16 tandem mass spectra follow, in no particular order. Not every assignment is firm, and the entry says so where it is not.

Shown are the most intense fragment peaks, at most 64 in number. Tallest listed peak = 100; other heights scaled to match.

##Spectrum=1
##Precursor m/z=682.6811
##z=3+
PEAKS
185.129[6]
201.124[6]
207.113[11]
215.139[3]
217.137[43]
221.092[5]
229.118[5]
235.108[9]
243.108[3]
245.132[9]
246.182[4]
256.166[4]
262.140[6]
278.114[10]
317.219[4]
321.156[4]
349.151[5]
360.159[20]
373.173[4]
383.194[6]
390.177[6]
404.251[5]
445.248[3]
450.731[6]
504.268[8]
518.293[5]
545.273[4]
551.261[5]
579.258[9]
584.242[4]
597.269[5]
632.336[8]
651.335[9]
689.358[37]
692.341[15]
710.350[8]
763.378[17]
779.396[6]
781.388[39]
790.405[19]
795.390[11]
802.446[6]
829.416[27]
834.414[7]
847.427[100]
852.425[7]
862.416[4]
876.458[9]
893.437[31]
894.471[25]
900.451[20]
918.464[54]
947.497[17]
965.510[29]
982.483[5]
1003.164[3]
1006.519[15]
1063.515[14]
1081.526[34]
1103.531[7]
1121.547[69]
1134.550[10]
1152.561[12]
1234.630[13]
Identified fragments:
185.129 internal IA
207.113 internal AY-CO
215.139 internal TI
221.092 b2
235.108 internal AY
246.182 y2
256.166 internal ALA
278.114 b3
317.219 y3
321.156 a4
349.151 b4
404.251 y4
450.731 y10-H2O++
518.293 y5
579.258 b6-H2O
597.269 b6
632.336 y6
689.358 y7
692.341 b7-H2O
710.350 b7
763.378 b8-H2O
781.388 b8
790.405 y8
829.416 y9-H2O
847.427 y9
876.458 b9-H2O
894.471 b9
900.451 y10-H2O
918.464 y10
947.497 b10-H2O
965.510 b10
1063.515 y11-H2O
1081.526 y11
1134.550 y12-H2O
1152.561 y12
Candidate: YGGAFTIALAYAGTGNNSAVK (prob. 0.99)
Theoretical neutral mass: 2045.0218 Da
Precursor error: -0.2 ppm
Stretches of unproven order: Y1-G2, F5-T6, V20-K21

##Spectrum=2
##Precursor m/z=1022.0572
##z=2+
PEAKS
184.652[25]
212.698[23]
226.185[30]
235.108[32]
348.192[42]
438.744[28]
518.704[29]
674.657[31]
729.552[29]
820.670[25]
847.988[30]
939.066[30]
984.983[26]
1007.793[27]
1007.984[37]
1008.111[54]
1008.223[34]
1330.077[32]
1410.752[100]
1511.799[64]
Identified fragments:
235.108 b2
348.192 b3
1410.752 y12
1511.799 y13
Candidate: SFIAITPSLVDFTIDYLK (prob. 0.60)

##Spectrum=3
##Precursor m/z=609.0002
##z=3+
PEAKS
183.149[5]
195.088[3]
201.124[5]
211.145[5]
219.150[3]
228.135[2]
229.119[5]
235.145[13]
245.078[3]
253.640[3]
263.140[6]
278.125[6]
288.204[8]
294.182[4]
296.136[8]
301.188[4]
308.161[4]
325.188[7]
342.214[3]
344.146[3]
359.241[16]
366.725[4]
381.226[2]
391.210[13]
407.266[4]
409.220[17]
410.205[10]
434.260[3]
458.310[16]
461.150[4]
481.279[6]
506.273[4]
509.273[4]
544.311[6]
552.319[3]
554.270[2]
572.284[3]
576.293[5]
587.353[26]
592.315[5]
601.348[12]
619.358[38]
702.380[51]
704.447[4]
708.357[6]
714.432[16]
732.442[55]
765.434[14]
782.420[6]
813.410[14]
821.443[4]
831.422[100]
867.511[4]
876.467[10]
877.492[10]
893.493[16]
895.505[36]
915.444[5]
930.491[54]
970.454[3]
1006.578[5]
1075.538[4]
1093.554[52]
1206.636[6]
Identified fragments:
183.149 internal IP-CO
195.088 b2
201.124 internal VE-CO
211.145 internal IP
229.119 internal VE
235.145 internal YV-CO
245.078 internal ED
253.640 b5++
263.140 internal YV
278.125 b3-H2O
288.204 y2
294.182 y5++
296.136 b3
342.214 y3-NH3
344.146 internal VED
359.241 y3
366.725 b7++
381.226 a4
391.210 b4-H2O
409.220 b4
458.310 y4
506.273 b5
544.311 y14+++
587.353 y5
601.348 b6-H2O
619.358 b6
702.380 y6
704.447 a7
714.432 b7-H2O
732.442 b7
765.434 y13++
813.410 y7-H2O
831.422 y7
867.511 a8
877.492 b8-H2O
895.505 b8
930.491 y8
1075.538 y9-H2O
1093.554 y9
1206.636 y10
Candidate: GHTIPIIYVEDEVAIR (prob. 0.98)
Theoretical neutral mass: 1823.9781 Da
Precursor error: +0.3 ppm
Stretches of unproven order: G1-H2, I15-R16

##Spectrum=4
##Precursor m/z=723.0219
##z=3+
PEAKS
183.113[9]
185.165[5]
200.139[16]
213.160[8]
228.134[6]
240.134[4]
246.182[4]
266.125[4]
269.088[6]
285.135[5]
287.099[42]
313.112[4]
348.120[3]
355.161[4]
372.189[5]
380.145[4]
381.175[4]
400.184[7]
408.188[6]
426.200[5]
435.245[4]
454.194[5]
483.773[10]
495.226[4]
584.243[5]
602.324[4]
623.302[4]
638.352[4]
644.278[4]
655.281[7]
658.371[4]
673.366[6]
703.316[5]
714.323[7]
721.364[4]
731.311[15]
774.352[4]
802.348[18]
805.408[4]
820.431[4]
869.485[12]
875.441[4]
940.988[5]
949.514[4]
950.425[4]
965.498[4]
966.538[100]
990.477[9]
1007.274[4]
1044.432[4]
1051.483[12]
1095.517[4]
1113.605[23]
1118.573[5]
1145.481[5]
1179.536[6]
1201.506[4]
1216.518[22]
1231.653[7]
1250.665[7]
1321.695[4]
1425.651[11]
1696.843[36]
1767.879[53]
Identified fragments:
200.139 internal NL-CO
228.134 internal NL
246.182 y2
269.088 b3-H2O
285.135 internal HF
287.099 b3
372.189 a4
400.184 b4
435.245 y8++
454.194 b5-NH3
483.773 y9++
602.324 y5
673.366 y6
805.408 y15++
869.485 y8
875.441 y17-H2O++
940.988 y18++
949.514 y9-NH3
966.538 y9
1113.605 y10
1250.665 y11
1321.695 y12
1696.843 y16
1767.879 y17
Candidate: DGNLASSNSAHFPPVANQNVK (prob. 0.99)
Theoretical neutral mass: 2166.0454 Da
Precursor error: -0.7 ppm
Stretches of unproven order: D1-N3, S7-S9, P14-V15, N17-N19, V20-K21

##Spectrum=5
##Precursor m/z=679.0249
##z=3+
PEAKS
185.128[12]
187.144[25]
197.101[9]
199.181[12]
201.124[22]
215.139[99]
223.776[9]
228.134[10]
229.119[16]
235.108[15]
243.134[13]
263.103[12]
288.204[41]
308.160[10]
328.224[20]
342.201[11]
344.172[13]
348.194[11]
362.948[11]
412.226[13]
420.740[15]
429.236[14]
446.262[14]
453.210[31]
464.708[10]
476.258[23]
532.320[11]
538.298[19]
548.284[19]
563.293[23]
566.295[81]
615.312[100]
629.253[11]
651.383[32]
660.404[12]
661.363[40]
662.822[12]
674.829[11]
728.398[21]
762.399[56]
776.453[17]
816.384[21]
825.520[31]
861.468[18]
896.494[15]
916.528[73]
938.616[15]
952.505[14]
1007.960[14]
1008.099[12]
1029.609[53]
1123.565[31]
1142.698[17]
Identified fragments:
201.124 a2
229.119 b2
342.201 b3
429.236 y4-NH3
446.262 y4
762.399 y7
861.468 y8
1123.565 y10
Candidate: IDLLSAEGIDFVTNTEIGK (prob. 0.90)
Theoretical neutral mass: 2034.0521 Da
Precursor error: +0.4 ppm
Stretches of unproven order: I1-D2, L4-I9, D10-F11, T13-T15, E16-K19

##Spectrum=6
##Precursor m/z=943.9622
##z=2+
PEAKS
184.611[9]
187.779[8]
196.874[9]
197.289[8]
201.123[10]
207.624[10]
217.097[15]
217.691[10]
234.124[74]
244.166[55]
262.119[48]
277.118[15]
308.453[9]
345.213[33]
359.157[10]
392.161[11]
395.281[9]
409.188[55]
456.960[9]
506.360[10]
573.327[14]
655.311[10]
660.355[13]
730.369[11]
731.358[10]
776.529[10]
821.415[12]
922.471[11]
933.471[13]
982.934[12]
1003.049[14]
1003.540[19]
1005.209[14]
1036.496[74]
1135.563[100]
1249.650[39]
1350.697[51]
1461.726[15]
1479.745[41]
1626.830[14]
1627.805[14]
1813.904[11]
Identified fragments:
201.123 internal VT
234.124 a2
244.166 y2
262.119 b2
277.118 internal FE
345.213 y3
392.161 b3-NH3
409.188 b3
573.327 y5
660.355 y6
731.358 y13-NH3++
1036.496 y9
1135.563 y10
Candidate: NFFETLVDNFSEVTPK (prob. 0.99)
Theoretical neutral mass: 1885.9098 Da
Precursor error: +0.0 ppm
Stretches of unproven order: N1-F2, E4-L6, D8-F10, E12-V13, P15-K16

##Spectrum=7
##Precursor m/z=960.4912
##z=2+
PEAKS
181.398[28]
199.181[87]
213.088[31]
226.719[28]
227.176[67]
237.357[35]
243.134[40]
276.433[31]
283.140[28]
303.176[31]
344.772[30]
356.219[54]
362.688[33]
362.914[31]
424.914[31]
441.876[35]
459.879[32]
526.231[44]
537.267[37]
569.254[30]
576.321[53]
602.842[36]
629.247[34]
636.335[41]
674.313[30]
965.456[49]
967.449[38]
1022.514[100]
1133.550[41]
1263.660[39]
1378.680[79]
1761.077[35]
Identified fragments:
199.181 a2
227.176 b2
243.134 internal LE
356.219 b3
537.267 y4
636.335 y5
1022.514 y9
1133.550 y10-NH3
1263.660 y11
1378.680 y12
Candidate: LLEWDLQTGDIVNEFK (prob. 0.90)
Theoretical neutral mass: 1918.9676 Da
Precursor error: +0.1 ppm
Stretches of unproven order: L6-Q7, T8-I11, N13-K16

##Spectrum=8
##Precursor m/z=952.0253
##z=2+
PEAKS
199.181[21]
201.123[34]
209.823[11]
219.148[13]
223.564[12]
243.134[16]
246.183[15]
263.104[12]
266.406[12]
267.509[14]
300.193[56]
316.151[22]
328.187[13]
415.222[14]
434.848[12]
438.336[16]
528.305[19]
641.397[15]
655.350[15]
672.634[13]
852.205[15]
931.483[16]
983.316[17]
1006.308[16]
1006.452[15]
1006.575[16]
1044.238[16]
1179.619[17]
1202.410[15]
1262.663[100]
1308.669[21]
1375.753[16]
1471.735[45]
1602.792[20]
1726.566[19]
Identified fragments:
300.193 a3
316.151 internal IDS
328.187 b3
415.222 b4
528.305 b5
641.397 b6
1262.663 y11
1375.753 y12
Candidate: VIDSLLPIFEDSLNSLK (prob. 0.90)
Theoretical neutral mass: 1902.0350 Da
Precursor error: +0.6 ppm
Stretches of unproven order: V1-D3, P7-K17

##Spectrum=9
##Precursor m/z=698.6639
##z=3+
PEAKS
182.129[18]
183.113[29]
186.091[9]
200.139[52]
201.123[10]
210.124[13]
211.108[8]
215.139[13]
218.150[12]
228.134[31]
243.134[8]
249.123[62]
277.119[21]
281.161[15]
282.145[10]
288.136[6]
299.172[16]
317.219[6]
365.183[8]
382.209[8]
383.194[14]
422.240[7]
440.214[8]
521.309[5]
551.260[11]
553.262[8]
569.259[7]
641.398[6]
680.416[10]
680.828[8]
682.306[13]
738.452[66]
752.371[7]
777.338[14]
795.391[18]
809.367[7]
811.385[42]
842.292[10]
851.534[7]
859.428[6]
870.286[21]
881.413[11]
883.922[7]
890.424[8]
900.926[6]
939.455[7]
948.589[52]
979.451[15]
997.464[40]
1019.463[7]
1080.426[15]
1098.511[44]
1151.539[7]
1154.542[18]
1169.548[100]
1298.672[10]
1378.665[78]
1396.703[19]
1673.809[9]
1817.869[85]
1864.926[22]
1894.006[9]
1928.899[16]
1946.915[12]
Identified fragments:
200.139 y2-H2O
201.123 y2-NH3
218.150 y2
249.123 a2
277.119 b2
317.219 y3
422.240 internal PPLN
521.309 internal PPLNV
641.398 y6
738.452 y7
851.534 y8
900.926 y17-NH3++
948.589 y9
1673.809 y15
1817.869 y17
1928.899 y18-H2O
1946.915 y18
Candidate: FEGSDDDENHPLPPLNVAK (prob. 0.99)
Theoretical neutral mass: 2092.9702 Da
Precursor error: -0.1 ppm
Stretches of unproven order: G3-S4, D5-H10, P14-N16, A18-K19

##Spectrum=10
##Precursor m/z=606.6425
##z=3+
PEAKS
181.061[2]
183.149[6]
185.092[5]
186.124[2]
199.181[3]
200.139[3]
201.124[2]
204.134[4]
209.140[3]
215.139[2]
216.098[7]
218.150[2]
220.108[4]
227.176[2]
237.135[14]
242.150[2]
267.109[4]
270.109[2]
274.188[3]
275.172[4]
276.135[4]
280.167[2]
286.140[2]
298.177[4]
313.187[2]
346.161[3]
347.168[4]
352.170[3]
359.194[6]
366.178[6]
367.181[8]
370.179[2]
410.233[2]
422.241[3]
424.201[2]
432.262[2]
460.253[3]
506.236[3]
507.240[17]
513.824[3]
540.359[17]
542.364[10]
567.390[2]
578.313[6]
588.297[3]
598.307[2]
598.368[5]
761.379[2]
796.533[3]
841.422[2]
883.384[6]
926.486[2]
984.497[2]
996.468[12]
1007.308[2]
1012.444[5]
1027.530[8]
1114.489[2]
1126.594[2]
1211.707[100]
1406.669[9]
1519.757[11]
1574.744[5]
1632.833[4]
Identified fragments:
185.092 b2-H2O
598.307 y5
926.486 y8
1027.530 y9
1126.594 y10
Candidate: TTFENVVTNLTGHTQR (prob. 0.90)
Theoretical neutral mass: 1816.9068 Da
Precursor error: -0.6 ppm
Stretches of unproven order: T1-V6, N9-T11, G12-R16

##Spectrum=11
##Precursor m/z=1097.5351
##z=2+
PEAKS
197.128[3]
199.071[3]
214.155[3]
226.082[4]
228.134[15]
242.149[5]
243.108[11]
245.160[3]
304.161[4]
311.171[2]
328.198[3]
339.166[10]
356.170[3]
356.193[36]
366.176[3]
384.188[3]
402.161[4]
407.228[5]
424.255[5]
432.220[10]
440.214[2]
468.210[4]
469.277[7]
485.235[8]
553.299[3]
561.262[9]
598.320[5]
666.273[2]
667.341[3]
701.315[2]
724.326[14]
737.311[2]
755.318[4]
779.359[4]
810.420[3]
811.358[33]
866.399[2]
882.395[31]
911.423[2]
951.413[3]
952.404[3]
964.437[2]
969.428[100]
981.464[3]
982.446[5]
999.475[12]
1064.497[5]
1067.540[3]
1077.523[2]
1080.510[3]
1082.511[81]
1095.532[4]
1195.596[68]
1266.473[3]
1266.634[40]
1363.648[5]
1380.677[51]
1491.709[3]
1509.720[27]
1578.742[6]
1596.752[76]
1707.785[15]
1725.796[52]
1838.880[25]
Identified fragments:
214.155 internal QL-CO
228.134 b2
242.149 internal QL
243.108 internal NQ
304.161 y2
328.198 a3
339.166 b3-NH3
356.193 b3
402.161 internal SENA
432.220 y3
469.277 b4
485.235 internal NQLE
561.262 y4
598.320 b5
667.341 b6-H2O
724.326 y5
811.358 y6
882.395 y7
951.413 y8-H2O
952.404 y8-NH3
969.428 y8
981.464 b9-H2O
982.446 b9-NH3
999.475 b9
1064.497 y9-H2O
1082.511 y9
1095.532 b10-NH3
1195.596 y10
1266.634 y11
1363.648 y12-NH3
1380.677 y12
1491.709 y13-H2O
1509.720 y13
1578.742 y14-H2O
1596.752 y14
1707.785 y15-H2O
1725.796 y15
1838.880 y16
Candidate: LNQLESENALLSASYEQER (prob. 0.99)
Theoretical neutral mass: 2193.0550 Da
Precursor error: +0.3 ppm
Stretches of unproven order: L1-N2, E18-R19

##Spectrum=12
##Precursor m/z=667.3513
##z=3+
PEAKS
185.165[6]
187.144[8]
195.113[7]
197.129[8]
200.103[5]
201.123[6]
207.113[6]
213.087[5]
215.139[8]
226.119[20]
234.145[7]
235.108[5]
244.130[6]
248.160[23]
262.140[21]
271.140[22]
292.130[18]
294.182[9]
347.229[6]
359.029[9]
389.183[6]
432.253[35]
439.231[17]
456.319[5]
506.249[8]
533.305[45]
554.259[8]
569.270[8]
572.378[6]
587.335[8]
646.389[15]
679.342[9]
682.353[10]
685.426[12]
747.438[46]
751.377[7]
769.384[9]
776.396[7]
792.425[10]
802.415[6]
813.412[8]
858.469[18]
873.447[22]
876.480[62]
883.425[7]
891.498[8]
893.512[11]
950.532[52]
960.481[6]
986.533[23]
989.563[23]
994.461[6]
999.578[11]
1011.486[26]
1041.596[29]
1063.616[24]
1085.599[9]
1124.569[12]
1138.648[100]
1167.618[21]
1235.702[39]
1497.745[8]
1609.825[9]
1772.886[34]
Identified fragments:
226.119 b2-H2O
244.130 b2
432.253 y4
439.231 internal PNNL
506.249 b9++
533.305 y5
569.270 b5
646.389 y6
682.353 b6
747.438 y7
751.377 b7-H2O
769.384 b7
813.412 b15++
858.469 y8-H2O
876.480 y8
883.425 b8
989.563 y9
994.461 b9-NH3
1011.486 b9
1124.569 b10
Candidate: KDPNNLSNQLETLTGSIR (prob. 0.99)
Theoretical neutral mass: 1999.0334 Da
Precursor error: -0.7 ppm
Stretches of unproven order: K1-D2, P3-N5, S16-R18

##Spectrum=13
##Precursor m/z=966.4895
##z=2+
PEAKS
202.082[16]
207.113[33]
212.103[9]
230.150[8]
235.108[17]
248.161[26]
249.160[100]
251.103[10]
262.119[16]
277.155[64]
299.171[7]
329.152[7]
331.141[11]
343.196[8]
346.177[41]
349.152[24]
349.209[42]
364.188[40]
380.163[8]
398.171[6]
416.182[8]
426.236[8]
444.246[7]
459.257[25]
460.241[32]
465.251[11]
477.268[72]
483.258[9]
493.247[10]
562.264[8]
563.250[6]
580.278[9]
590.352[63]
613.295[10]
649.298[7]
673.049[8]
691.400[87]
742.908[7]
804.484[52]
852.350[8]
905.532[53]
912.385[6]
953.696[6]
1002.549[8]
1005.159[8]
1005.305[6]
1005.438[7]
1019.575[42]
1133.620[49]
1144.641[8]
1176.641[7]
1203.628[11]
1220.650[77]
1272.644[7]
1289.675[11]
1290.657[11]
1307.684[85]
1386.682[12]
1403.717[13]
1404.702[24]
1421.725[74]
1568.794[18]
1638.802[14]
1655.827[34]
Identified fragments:
202.082 internal NS
207.113 internal SF-CO
230.150 y2-H2O
235.108 internal SF
248.161 y2
249.160 a2
251.103 internal YS
262.119 internal FN
277.155 b2
331.141 internal SFN-H2O
343.196 internal TIQ
346.177 b3-H2O
349.152 internal SFN
349.209 y3
364.188 b3
380.163 internal YSF-H2O
398.171 internal YSF
444.246 internal TIQT
459.257 y4-H2O
460.241 y4-NH3
477.268 y4
493.247 b4-H2O
590.352 y5
691.400 y6
804.484 y7
905.532 y8
1002.549 y9-NH3
1019.575 y9
1133.620 y10
1203.628 y11-NH3
1220.650 y11
1289.675 y12-H2O
1290.657 y12-NH3
1307.684 y12
1403.717 y13-H2O
1404.702 y13-NH3
1421.725 y13
1568.794 y14
1638.802 y15-NH3
1655.827 y15
Candidate: LYSFNSSNNTLTIQTTK (prob. 0.99)
Theoretical neutral mass: 1930.9636 Da
Precursor error: +0.4 ppm
Stretches of unproven order: L1-Y2, T16-K17

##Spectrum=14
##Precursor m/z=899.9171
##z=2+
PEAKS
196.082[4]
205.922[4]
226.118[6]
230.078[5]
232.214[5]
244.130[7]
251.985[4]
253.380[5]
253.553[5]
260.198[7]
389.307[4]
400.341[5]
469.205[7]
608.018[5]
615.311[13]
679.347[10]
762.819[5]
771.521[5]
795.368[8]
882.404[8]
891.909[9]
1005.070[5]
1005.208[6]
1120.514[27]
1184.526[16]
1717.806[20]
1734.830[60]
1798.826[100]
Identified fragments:
226.118 b2-H2O
244.130 b2
260.198 y2
469.205 b4-H2O
615.311 b5
679.347 y6
1184.526 y10
1798.826 precursor
Candidate: KDNEKENFDSNM(ox)AIK (prob. 0.90)
Theoretical neutral mass: 1797.8203 Da
Precursor error: -0.4 ppm
Stretches of unproven order: K1-D2, N3-K5, E6-D9, S10-A13, I14-K15

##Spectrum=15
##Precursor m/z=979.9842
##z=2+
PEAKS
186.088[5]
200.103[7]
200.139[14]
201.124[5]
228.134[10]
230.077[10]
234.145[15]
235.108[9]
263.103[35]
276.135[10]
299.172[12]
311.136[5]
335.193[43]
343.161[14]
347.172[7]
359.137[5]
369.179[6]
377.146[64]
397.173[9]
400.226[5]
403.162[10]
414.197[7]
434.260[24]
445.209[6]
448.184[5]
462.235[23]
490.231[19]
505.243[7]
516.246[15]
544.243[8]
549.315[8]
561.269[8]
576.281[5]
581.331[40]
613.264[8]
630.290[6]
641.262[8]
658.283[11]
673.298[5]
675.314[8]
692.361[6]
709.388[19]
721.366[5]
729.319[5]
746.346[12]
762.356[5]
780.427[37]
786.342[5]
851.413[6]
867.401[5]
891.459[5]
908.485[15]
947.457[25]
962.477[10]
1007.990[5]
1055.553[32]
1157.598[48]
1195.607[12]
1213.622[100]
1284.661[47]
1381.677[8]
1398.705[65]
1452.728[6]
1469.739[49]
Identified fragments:
186.088 internal AN
200.103 internal QA
200.139 internal NL-CO
201.124 internal VT
228.134 internal NL
230.077 internal DN
234.145 y2
235.108 a2
263.103 b2
276.135 internal FQ
299.172 internal NLA
335.193 y3
343.161 internal DNL
347.172 internal FQA
359.137 b3-H2O
377.146 b3
414.197 internal DNLA
434.260 y4
462.235 a4
490.231 b4
544.243 b5-NH3
561.269 b5
581.331 y5
658.283 b6-NH3
675.314 b6
692.361 y6-NH3
709.388 y6
729.319 b7-NH3
746.346 b7
780.427 y7
786.342 b8-NH3
891.459 y8-NH3
908.485 y8
1055.553 y9
1195.607 y11-H2O
1213.622 y11
1284.661 y12
1381.677 y13-NH3
1398.705 y13
1469.739 y14
Candidate: FDNLANAGTFQAQFVTSK (prob. 0.99)
Theoretical neutral mass: 1957.9534 Da
Precursor error: +0.2 ppm
Stretches of unproven order: F1-D2, G8-T9, S17-K18

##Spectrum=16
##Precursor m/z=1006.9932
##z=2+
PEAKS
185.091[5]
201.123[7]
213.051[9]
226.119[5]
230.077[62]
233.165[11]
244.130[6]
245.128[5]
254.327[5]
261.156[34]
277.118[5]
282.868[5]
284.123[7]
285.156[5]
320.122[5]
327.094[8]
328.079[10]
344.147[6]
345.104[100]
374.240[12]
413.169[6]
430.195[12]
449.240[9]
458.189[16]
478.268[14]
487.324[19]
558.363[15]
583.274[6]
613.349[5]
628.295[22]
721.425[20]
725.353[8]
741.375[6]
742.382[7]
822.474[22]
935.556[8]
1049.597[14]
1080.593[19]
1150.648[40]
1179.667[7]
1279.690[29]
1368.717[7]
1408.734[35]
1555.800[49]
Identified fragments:
213.051 b2-NH3
230.077 b2
244.130 y2-NH3
261.156 y2
277.118 internal FE
327.094 b3-H2O
328.079 b3-NH3
344.147 internal DDI
345.104 b3
374.240 y3
430.195 a4
449.240 internal ITYA
458.189 b4
487.324 y4
558.363 y5
721.425 y6
822.474 y7
935.556 y8
1049.597 y9
1150.648 y10
1279.690 y11
1408.734 y12
1555.800 y13
Candidate: NDDIFEETNITYALINK (prob. 0.99)
Theoretical neutral mass: 2011.9739 Da
Precursor error: -1.0 ppm
Stretches of unproven order: N1-D2, N16-K17

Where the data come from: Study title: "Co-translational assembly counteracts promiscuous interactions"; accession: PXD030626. The sample was sourced from Saccharomyces cerevisiae. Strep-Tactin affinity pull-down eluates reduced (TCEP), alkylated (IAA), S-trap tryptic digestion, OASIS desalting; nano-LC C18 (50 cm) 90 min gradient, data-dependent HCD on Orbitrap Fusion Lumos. The digesting enzyme was trypsin. Spectra from Orbitrap Fusion Lumos. Fragments with a clear isotope pattern were recalculated as singly charged ions.